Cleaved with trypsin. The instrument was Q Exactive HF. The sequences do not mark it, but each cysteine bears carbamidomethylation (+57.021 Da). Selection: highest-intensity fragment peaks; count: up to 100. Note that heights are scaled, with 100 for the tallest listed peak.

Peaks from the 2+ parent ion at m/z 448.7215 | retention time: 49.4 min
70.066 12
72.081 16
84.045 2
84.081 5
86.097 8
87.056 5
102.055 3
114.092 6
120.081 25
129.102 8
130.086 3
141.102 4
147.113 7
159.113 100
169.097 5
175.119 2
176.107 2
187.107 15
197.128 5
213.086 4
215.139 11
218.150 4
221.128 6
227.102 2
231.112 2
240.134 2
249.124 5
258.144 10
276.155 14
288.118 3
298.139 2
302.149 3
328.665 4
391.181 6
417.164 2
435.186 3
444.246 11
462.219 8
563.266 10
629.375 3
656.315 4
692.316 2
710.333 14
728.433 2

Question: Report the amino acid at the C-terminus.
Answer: That is lysine (K).

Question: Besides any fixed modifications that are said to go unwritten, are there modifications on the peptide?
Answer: No, there is none to report.

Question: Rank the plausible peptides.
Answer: SVFTADEK [firm]

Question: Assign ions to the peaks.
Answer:
72.081 → imm(V)
84.045 → imm(E-H2O)
84.081 → imm(K-NH3)
102.055 → imm(E)
120.081 → imm(F)
129.102 → y1-H2O
130.086 → y1-NH3
147.113 → y1
159.113 → a2
169.097 → b2-H2O
187.107 → b2
221.128 → internal-FT-CO
231.112 → internal-FT-H2O
249.124 → internal-FT
258.144 → y2-H2O
276.155 → y2
288.118 → internal-TAD
391.181 → y3
435.186 → internal-FTAD
462.219 → y4
563.266 → y5
710.333 → y6

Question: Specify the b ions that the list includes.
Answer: b2.

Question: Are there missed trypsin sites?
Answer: No missed cleavages.